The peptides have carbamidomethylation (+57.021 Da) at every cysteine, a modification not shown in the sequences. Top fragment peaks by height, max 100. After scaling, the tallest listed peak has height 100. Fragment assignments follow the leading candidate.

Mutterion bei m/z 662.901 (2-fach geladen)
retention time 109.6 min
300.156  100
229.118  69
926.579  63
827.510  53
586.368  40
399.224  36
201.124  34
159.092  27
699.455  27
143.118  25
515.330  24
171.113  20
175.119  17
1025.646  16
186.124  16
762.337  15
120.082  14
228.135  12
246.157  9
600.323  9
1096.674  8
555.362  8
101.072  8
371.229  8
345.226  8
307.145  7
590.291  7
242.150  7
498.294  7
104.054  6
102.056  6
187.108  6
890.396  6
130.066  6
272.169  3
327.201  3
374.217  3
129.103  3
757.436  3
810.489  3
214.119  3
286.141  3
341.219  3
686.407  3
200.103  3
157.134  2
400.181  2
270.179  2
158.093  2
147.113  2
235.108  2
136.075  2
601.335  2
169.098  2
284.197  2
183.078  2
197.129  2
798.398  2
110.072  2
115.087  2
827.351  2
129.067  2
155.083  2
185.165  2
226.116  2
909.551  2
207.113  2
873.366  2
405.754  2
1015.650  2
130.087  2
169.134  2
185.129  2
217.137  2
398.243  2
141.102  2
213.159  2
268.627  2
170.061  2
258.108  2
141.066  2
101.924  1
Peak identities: y1 +R = 175.119, y2 +A = 246.157, y3 +V = 345.226, y5 +GL = 515.330, y6 +A = 586.368, y7 +I = 699.455, y8 +Q = 827.510, y9 +V = 926.579, y10 +V = 1025.646, y11 +A = 1096.674, b2 +DL = 229.118, b3 +A = 300.156, b4 +V = 399.224, b5 +V = 498.294, y1-17 = 158.093, y8-17 = 810.489, y9-17 = 909.551, a2 = 201.124, a4 = 371.229, internal-AG = 129.067, internal-AV-28 = 143.118, internal-LA-28 = 157.134, internal-AV = 171.113, internal-LA = 185.129, internal-LV-28 = 185.165, internal-LV = 213.159, internal-VQ = 228.135, internal-QI = 242.150, internal-LAV = 284.197, internal-VVQ = 327.201, internal-VQI = 341.219, internal-AVVQ = 398.243, immonium Q = 101.072
Sequences that fit:
#1 DLAVVQIAGLVAR, probability 0.99
Formula: C59H105N17O17
Bonds covered: 10 of 12
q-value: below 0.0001
Species: Paracoccus denitrificans
Order not fixed by the main ion series: D1-L2, G9-L10

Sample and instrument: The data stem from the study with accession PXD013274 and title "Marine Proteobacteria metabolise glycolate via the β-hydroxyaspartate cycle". Sample origin: Paracoccus denitrificans PD1222. Conditions of this sample: strain: PD1222; material: cells; time: mid-exponential phase; extract: SDS lysate, tryptic peptides (SP3). Digestion protease: trypsin. Instrument for these spectra: Q Exactive.